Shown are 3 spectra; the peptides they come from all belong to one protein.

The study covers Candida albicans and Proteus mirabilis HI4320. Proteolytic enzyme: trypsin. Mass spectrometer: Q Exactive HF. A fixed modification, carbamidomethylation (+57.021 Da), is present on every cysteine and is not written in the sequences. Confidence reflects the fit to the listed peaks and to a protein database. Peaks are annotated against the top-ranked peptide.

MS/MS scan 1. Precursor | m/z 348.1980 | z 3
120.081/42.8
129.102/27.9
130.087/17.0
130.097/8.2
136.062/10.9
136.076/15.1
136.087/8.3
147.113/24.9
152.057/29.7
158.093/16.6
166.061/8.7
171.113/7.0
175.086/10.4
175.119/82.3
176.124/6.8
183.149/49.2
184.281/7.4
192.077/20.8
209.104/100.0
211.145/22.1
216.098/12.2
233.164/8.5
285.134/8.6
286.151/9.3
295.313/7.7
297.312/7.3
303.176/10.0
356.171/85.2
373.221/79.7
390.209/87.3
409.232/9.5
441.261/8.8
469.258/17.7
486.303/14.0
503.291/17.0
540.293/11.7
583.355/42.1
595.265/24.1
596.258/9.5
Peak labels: 209.104: b(2); 390.209: y(3); 356.171: b(3); 175.119: y(1); 120.081: immonium F; 469.258: b(4); 503.291: y(4); 158.093: y(1)-NH3; 216.098: int. SQ; 540.293: b(5); 303.176: y(2); 409.232: y(7)-NH3++; 286.151: y(2)-NH3; 441.261: a(4); 285.134: int. HF; 176.124: y(1) M+1
Rank 1: AHFIALSQR
Reliability: 0.99
Close rivals: none

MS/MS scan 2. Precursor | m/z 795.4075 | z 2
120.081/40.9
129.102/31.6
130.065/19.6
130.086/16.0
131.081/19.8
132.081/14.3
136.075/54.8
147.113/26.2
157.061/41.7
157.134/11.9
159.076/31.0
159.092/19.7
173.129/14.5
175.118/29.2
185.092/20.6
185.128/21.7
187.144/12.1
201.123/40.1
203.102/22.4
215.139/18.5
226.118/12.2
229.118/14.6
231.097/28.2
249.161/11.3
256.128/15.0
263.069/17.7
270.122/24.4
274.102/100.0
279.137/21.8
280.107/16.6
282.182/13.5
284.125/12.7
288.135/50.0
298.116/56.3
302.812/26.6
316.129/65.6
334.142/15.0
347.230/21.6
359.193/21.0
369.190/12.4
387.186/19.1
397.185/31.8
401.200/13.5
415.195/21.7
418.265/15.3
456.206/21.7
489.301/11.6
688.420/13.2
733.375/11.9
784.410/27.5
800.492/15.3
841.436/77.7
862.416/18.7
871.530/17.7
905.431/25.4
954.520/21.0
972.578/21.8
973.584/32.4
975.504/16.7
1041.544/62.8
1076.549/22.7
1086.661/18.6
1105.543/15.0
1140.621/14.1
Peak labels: 316.129: b(2); 298.116: b(2)-H2O; 288.135: a(2); 397.185: b(3)-H2O; 129.102: y(1)-H2O; 147.113: y(1); 1076.549: y(10); 415.195: b(3); 347.230: y(3); 159.092: immonium W; 862.416: y(8); 975.504: y(9); 130.086: y(1)-NH3; 418.265: y(4); 733.375: y(7); 489.301: y(5)
Rank 1: EWVVTLEDEAATVK
Reliability: 0.99
Close rivals: none
Another precursor seems to contribute: SADLVSIGPMLQGM[+15.9949]R, charge 2, m/z 795.90; its peaks: 159.076: b(2); 175.118: y(1); 274.102: b(3); 387.186: b(4); 905.431: y(8); 1105.543: y(10)

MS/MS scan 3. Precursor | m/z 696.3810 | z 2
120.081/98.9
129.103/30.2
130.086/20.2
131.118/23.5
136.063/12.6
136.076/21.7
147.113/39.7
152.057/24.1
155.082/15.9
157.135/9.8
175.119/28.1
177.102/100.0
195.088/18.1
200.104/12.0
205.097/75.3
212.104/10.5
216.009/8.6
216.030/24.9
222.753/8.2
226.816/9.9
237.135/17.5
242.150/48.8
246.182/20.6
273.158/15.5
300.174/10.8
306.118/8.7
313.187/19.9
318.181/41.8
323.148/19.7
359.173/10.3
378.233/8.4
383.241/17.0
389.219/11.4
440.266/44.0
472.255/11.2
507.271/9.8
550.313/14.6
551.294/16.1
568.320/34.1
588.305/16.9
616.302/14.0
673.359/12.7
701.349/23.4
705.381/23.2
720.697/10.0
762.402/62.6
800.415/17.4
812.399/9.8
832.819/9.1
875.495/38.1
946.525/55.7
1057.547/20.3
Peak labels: 177.102: a(2); 120.081: immonium F; 205.097: b(2); 762.402: y(7); 946.525: y(9); 242.150: int. LQ; 440.266: y(4); 318.181: b(3); 147.113: y(1); 875.495: y(8); 568.320: y(5); 129.103: y(1)-H2O; 705.381: y(6); 246.182: y(2); 1057.547: y(10)-NH3; 130.086: y(1)-NH3; 313.187: int. LQA; 323.148: int. GHQ; 195.088: int. GH; 237.135: int. HV; 383.241: y(3); 551.294: y(5)-NH3; 200.104: int. QA; 389.219: int. FLQ; 300.174: b(3)-H2O
Rank 1: GFLQALGHQGHVK
Reliability: 0.99
Close rivals: none

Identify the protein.
tRNA threonylcarbamoyladenosine biosynthesis protein TsaE (PMI3361, B4F201, Proteus mirabilis).

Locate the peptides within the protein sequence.
EWVVTLEDEAATVK (3-16), GFLQALGHQGHVK (48-60), AHFIALSQR (136-144).

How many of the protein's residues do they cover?
The covered part amounts to 36 of 155 residues (23%).